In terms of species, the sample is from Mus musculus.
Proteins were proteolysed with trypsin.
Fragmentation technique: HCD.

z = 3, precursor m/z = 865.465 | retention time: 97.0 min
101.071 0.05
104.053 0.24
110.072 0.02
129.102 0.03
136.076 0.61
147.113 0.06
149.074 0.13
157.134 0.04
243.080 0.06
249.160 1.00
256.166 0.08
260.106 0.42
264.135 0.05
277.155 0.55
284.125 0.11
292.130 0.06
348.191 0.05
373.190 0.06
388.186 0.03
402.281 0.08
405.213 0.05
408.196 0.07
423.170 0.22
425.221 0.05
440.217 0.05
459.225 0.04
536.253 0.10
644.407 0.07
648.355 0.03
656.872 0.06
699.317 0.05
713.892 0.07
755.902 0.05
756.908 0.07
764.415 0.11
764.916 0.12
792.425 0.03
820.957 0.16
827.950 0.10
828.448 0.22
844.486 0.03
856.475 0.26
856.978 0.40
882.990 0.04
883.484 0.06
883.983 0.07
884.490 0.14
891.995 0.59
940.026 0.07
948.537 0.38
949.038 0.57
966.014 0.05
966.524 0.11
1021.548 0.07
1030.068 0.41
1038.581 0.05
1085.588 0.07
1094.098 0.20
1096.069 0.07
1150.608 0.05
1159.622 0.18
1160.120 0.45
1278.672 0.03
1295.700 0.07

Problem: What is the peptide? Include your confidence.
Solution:
- YIMQYIAAITNPSQRAEIERVK: confident

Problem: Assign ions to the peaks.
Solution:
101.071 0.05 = immonium Q
104.053 0.24 = immonium M
110.072 0.02 = n/a
129.102 0.03 = y1-H2O
136.076 0.61 = immonium Y
147.113 0.06 = y1
149.074 0.13 = n/a
157.134 0.04 = n/a
243.080 0.06 = n/a
249.160 1.00 = a2
256.166 0.08 = int(IAA)
260.106 0.42 = int(MQ)
264.135 0.05 = int(QY-CO)
277.155 0.55 = b2
284.125 0.11 = n/a
292.130 0.06 = int(QY)
348.191 0.05 = int(YIA)
373.190 0.06 = int(IMQ)
388.186 0.03 = n/a
402.281 0.08 = y3
405.213 0.05 = int(QYI)
408.196 0.07 = b3
423.170 0.22 = int(MQY)
425.221 0.05 = n/a
440.217 0.05 = n/a
459.225 0.04 = n/a
536.253 0.10 = b4
644.407 0.07 = y5
648.355 0.03 = y11-NH3++
656.872 0.06 = y11++
699.317 0.05 = b5
713.892 0.07 = y12++
755.902 0.05 = y13-NH3++
756.908 0.07 = n/a
764.415 0.11 = y13++
764.916 0.12 = y13++ iso1
792.425 0.03 = n/a
820.957 0.16 = y14++
827.950 0.10 = n/a
828.448 0.22 = n/a
844.486 0.03 = y7
856.475 0.26 = y15++
856.978 0.40 = y15++ iso1
882.990 0.04 = y16-H2O++
883.484 0.06 = y16-NH3++
883.983 0.07 = y16-NH3++ iso1
884.490 0.14 = y16-NH3++ iso2
891.995 0.59 = y16++
940.026 0.07 = y17-NH3++
948.537 0.38 = y17++
949.038 0.57 = y17++ iso1
966.014 0.05 = n/a
966.524 0.11 = n/a
1021.548 0.07 = y18-NH3++
1030.068 0.41 = y18++
1038.581 0.05 = n/a
1085.588 0.07 = y19-NH3++
1094.098 0.20 = y19++
1096.069 0.07 = n/a
1150.608 0.05 = n/a
1159.622 0.18 = y20++
1160.120 0.45 = y20++ iso1
1278.672 0.03 = n/a
1295.700 0.07 = y11-NH3

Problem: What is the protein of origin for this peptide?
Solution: Unconventional myosin-Id (Myo1d, Q5SYD0), residues 114 to 135.

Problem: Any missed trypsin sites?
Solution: Cleavage was missed after R15 and R20, for a total of 2.